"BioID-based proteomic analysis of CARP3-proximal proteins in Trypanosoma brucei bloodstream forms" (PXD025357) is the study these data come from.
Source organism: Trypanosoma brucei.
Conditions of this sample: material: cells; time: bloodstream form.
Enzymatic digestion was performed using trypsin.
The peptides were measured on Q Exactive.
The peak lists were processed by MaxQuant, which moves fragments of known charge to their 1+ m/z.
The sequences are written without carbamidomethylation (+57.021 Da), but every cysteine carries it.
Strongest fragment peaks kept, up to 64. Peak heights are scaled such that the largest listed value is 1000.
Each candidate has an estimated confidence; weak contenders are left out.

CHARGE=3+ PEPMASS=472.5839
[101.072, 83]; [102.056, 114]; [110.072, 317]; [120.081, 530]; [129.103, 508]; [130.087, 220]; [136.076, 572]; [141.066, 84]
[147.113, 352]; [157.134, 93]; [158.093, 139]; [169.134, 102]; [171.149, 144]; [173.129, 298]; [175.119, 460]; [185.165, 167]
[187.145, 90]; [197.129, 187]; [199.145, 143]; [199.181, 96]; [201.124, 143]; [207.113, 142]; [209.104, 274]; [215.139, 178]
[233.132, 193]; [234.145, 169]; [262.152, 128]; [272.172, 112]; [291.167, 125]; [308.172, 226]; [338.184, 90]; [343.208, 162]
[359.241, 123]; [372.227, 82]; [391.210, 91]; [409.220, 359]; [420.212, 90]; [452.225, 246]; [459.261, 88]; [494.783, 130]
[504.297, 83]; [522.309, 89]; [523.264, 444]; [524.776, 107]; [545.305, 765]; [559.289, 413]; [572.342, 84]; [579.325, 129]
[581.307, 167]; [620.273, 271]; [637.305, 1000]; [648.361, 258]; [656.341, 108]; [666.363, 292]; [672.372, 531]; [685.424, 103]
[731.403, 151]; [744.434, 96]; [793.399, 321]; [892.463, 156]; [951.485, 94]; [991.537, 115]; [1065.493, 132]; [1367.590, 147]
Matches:
1. AHVTLGSINANYR (almost certain)
PTMs: none
Formula: C61H98N20O19
Bond coverage: 11 of 12
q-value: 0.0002
Protein match: Transcription activator, putative (27H14.35, Q585S8)
Location: 317-329
Organism: Trypanosoma brucei
Observed mass: 1414.730 Da
Stretches of unproven order: A1-H2
Identified fragments: 175.119: y1+, 338.184: y2+, 452.225: y3+, 523.264: y4+, 637.305: y5+, 209.104: b2+, 308.172: b3+, 409.220: b4+, 522.309: b5+, 579.325: b6+, 666.363: b7+, 158.093: y1-NH3+, 620.273: y5-NH3+, 391.210: b4-H2O+, 504.297: b5-H2O+, 110.072: imm H, 136.076: imm Y